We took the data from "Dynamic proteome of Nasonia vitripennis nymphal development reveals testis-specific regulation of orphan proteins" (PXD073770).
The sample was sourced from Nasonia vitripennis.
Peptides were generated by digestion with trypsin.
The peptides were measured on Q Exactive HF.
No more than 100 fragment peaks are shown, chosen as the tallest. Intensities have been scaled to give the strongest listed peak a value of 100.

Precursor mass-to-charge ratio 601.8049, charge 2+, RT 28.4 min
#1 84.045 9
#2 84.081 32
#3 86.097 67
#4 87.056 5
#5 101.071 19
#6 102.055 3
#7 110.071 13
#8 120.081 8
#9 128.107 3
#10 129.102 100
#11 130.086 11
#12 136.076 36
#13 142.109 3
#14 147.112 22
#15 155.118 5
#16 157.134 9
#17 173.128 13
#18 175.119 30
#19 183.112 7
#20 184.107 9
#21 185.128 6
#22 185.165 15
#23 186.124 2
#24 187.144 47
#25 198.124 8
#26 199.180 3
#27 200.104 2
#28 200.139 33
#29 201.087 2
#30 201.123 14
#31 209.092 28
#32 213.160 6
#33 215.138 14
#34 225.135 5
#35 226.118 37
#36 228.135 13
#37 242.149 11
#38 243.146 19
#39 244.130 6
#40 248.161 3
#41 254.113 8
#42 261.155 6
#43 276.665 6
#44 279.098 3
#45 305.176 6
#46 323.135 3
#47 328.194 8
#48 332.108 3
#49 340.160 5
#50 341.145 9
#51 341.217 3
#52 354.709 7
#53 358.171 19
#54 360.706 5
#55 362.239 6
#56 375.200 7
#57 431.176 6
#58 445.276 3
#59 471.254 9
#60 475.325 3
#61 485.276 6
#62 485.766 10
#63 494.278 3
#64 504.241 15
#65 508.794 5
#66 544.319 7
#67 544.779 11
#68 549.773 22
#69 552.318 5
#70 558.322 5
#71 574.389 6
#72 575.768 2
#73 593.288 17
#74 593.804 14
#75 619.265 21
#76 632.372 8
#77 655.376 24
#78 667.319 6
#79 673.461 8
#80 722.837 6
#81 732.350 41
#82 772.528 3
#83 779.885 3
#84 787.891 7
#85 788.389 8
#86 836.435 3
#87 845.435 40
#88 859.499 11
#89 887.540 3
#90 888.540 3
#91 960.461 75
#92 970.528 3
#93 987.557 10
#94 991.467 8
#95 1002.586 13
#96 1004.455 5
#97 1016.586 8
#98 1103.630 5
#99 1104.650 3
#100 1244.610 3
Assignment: NKDILDEAER
Reliability: secure, 99%
Next best: none found
Mods: none; Formula: C49H83N15O20; Calculated monoisotopic mass: 1201.5939 Da; Mass error: +1.1 ppm; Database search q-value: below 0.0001; Precursor neutral mass: 1201.595 Da; Residues the ladder does not order: A8-E9
Matched peaks: y8 (960.461), imm. L/I (86.097), y6 (732.350), y7 (845.435), b2-NH3 (226.118), imm. K-NH3 (84.081), y1 (175.119), y5 (619.265), b3 (358.171), b2 (243.146), precursor-NH3²⁺ (593.288), y4 (504.241), y9²⁺ (544.779), imm. E-H2O (84.045), b4 (471.254), b3-NH3 (341.145), y3 (375.200), a1 (87.056), b2-H2O (225.135), b3-H2O (340.160), imm. E (102.055)